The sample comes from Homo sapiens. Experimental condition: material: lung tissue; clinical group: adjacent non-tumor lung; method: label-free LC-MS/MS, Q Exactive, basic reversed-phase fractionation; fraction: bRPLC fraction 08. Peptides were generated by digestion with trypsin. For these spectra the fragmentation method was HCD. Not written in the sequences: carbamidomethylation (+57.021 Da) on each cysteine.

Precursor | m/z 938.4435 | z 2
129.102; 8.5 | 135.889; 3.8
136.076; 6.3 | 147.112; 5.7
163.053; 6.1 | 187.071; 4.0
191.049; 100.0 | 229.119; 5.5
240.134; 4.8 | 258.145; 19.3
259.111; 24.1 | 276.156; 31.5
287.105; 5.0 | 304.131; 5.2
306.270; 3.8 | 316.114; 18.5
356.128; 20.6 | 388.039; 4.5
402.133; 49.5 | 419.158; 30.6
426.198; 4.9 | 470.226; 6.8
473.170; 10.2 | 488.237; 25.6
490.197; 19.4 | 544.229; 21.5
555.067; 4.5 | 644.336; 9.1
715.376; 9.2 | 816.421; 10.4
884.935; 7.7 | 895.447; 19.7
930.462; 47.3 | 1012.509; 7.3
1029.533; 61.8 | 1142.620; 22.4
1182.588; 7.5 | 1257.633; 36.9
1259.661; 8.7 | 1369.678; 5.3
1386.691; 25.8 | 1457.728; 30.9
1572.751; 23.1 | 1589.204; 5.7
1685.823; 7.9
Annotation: 129.102 = y1-H2O, 147.112 = y1, 163.053 = a1, 187.071 = internal DA, 191.049 = b1, 229.119 = internal LD, 240.134 = b2-CH4SO, 258.145 = y2-H2O, 276.156 = y2, 304.131 = b2, 316.114 = internal DAE, 419.158 = b3, 426.198 = b4-CH4SO, 470.226 = y4-H2O, 488.237 = y4, 490.197 = b4, 644.336 = y5, 715.376 = y6, 816.421 = y7, 930.462 = y8, 1012.509 = y9-NH3, 1029.533 = y9, 1142.620 = y10, 1257.633 = y11, 1369.678 = y12-NH3, 1386.691 = y12, 1457.728 = y13, 1572.751 = y14, 1685.823 = y15
Plausible peptides:
1. [+43.0058]-M[+15.9949]LDAEDIVNTARPDEK, probability 0.99
Chemical formula: C76H126N22O31S
Error: +2.4 ppm
Share of listed intensity explained: 75%
Bonds covered: 14 of 15
Protein: Alpha-actinin-4 (ACTN4, O43707)
Position in protein: 240-255
Precursor neutral mass: 1874.872 Da